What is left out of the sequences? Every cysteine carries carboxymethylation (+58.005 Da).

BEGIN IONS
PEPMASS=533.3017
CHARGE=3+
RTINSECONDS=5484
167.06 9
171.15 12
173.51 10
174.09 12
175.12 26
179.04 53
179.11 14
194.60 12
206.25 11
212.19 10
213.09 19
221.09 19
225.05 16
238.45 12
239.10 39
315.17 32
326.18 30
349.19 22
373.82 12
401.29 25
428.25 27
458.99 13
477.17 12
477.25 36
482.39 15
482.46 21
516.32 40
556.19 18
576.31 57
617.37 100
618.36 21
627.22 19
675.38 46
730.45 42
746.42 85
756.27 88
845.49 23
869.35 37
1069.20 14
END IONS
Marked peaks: y7 (746.42); y5 (576.31); y6 (675.38); y4 (477.25); b3 (315.17); internal-LPD (326.18); b4 (428.25); y1 (175.12); y8 (845.49); y3 (349.19); a2 (174.09)
Match: NSLLPDIVAVVQSSR (99%)
PTMs: none
Molecular formula: C69H120N20O23
Calculated monoisotopic mass: 1596.8835 Da
Precursor error: -0.2 ppm
Share of listed intensity explained: 36%
Bond coverage: 9 of 14
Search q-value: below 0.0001
From protein: Cancer-related nucleoside-triphosphatase homolog (Ntpcr, Q9CQA9)
Species: Mus musculus
Neutral mass: 1596.883 Da
Residues whose order the peaks leave open: N1-L3, P5-I7

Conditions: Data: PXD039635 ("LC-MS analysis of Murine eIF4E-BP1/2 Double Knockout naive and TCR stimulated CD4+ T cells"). The sample originates from Mus musculus. Conditions of this sample: material: CD4+ T cells. Protein digestion was performed with trypsin. Data were collected on Orbitrap Fusion.